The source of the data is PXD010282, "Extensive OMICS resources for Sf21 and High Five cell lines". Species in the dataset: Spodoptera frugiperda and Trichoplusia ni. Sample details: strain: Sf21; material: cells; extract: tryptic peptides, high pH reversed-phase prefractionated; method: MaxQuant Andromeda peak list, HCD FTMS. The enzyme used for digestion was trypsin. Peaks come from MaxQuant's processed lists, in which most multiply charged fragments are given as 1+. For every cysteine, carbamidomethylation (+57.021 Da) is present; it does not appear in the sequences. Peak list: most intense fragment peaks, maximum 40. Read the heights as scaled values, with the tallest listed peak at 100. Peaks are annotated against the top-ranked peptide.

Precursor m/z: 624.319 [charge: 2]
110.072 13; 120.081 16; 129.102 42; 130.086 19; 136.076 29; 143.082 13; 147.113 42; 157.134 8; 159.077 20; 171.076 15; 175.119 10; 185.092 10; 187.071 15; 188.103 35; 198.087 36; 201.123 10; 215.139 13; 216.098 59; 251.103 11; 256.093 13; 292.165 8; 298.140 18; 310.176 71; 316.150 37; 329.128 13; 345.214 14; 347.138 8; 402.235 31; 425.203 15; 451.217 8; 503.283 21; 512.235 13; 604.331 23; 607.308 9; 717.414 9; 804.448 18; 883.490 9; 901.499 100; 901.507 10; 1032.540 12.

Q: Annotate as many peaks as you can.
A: 901.50 = y9; 216.10 = b2; 147.11 = y1; 129.10 = y1-H2O; 198.09 = b2-H2O; 188.10 = a2; 402.24 = y4; 604.33 = y6; 503.28 = y5; 159.08 = internal TG; 130.09 = y1-NH3; 804.45 = y8; 345.21 = y3; 329.13 = b3-H2O; 215.14 = internal IT; 1032.54 = y10; 185.09 = internal PS; 201.12 = internal SI; 717.41 = y7; 883.49 = y9-H2O; 347.14 = b3

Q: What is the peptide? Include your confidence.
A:
1. NTMPSITTGPTK, 0.99

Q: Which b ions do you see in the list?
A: b2 and b3.